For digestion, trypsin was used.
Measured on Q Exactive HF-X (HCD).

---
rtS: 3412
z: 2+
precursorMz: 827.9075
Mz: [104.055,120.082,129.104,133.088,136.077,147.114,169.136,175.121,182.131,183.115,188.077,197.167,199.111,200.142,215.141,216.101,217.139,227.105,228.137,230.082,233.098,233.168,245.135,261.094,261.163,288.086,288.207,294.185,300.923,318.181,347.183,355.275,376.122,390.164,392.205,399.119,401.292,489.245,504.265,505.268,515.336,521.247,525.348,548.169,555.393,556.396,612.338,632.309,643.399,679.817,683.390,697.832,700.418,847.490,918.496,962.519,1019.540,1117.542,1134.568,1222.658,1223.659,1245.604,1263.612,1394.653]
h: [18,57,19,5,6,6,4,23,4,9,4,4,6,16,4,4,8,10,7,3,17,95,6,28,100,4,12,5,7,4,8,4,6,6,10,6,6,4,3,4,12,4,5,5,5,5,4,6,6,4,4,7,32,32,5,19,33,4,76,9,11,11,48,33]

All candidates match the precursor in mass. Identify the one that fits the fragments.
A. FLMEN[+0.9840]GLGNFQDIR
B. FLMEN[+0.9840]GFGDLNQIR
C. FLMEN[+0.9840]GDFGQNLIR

Best fit: C
b and y ion matches: 12 for A, 13 for B and 17 for C.

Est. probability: 99%
Labelled peaks:
ion	m/z
imm(M)	104.055
imm(F)	120.082
y1	175.121
NL-CO internal	200.142
LM-CO internal	217.139
NL internal	228.137
ME-CO internal	233.098
a2	233.168
LM internal	245.135
ME internal	261.094
b2	261.163
N[+0.9840]GD internal	288.086
y2	288.207
MEN[+0.9840] internal	376.122
b3	392.205
y3	401.292
y4	515.336
b4	521.247
y11++	632.309
y5	643.399
y6-NH3	683.390
y12++	697.832
y6	700.418
y7	847.490
y8	962.519
y9	1019.540
y10-NH3	1117.542
y10	1134.568
y11-H2O	1245.604
y11	1263.612
y12	1394.653